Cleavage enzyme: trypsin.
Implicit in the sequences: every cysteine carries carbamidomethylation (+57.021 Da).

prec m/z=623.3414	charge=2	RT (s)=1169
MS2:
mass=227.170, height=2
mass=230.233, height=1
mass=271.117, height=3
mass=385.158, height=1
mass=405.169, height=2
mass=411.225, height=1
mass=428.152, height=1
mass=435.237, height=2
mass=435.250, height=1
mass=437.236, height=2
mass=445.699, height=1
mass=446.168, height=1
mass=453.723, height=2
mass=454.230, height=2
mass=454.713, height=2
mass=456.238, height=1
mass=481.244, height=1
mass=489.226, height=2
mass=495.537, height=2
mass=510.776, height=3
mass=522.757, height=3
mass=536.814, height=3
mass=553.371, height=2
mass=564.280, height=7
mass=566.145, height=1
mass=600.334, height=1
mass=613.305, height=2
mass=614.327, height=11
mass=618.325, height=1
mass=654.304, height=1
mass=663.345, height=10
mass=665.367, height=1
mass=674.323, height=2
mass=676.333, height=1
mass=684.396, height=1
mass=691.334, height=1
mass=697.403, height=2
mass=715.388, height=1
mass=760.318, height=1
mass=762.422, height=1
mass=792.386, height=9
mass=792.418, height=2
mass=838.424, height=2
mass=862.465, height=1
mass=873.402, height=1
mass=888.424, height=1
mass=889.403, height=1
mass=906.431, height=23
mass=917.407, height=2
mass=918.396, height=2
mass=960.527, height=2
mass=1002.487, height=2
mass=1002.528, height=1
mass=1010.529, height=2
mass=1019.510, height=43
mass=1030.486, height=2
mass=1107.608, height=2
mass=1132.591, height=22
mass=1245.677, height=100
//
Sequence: not identified
Neutral mass: 1244.668 Da